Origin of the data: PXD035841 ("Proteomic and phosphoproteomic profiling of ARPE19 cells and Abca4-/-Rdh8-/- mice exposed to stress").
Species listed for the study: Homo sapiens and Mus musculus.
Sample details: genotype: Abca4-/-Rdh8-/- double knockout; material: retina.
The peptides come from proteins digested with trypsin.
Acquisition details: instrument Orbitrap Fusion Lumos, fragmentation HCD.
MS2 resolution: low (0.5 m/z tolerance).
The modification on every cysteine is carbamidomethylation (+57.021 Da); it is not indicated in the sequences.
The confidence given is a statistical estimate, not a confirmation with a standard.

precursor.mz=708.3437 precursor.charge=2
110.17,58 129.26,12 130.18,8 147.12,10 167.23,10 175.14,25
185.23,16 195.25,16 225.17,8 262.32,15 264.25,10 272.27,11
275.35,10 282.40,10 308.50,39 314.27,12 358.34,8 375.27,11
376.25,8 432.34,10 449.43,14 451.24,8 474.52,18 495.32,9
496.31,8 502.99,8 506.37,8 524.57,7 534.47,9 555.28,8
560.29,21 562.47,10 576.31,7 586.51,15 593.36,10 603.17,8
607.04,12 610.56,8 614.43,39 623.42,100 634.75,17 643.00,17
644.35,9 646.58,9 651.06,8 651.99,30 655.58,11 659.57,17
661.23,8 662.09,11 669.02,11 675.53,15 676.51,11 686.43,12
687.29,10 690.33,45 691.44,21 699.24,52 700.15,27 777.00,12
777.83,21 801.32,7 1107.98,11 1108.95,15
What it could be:
1. LGHSEDSSEVLSR, confident, 99%
Precursor mass error: +2.8 ppm
Intensity explained: 49%
Source protein: Leucine-rich repeat, immunoglobulin-like domain and transmembrane domain-containing protein 1 (Lrit1, Q8K099)
Location: 578-590
Precursor neutral mass: 1414.673 Da
Stretches of unproven order: S4-E5, S8-E9
Annotated peaks: y11++ 623.42 | immonium H 110.17 | prec-H2O++ 699.24 | y6 690.33 | b3 308.50 | y11-H2O++ 614.43 | y12++ 651.99 | y1 175.14 | y7 777.83 | y6 13C 691.44 | y4 474.52 | y5-NH3 586.51 | y2 262.32 | y3 375.27 | y3-NH3 358.34 | b5-H2O 506.37 | b5 524.57